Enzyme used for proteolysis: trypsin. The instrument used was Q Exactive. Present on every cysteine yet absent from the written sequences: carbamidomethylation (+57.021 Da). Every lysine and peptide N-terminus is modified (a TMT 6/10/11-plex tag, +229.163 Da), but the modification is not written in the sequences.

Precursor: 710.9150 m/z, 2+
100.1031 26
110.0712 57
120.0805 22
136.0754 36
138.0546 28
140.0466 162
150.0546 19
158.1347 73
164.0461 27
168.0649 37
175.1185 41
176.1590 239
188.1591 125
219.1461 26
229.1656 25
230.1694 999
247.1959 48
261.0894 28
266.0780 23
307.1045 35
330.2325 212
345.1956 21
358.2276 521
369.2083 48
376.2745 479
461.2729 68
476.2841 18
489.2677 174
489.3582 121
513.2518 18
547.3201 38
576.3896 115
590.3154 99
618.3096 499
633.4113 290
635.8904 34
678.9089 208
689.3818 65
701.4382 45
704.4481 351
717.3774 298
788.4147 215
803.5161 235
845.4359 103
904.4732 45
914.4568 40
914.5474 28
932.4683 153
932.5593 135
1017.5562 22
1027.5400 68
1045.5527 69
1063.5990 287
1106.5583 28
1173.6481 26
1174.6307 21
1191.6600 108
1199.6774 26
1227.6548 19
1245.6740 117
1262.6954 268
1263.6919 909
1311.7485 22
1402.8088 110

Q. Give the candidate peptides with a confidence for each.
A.
* QMEVAGSLK, 99%

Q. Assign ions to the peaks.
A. 230.1694 -> tag ion, 261.0894 -> int ME, 330.2325 -> a1, 358.2276 -> b1, 376.2745 -> y1, 461.2729 -> a2, 489.2677 -> b2, 489.3582 -> y2, 576.3896 -> y3, 590.3154 -> a3, 618.3096 -> b3, 633.4113 -> y4, 689.3818 -> a4, 704.4481 -> y5, 717.3774 -> b4, 788.4147 -> b5, 803.5161 -> y6, 845.4359 -> b6, 904.4732 -> a7, 914.4568 -> b7-H2O, 914.5474 -> y7-H2O, 932.4683 -> b7, 932.5593 -> y7, 1017.5562 -> a8, 1027.5400 -> b8-H2O, 1045.5527 -> b8, 1063.5990 -> y8

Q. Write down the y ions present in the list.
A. y1, y2, y3, y4, y5, y6, y7 and y8.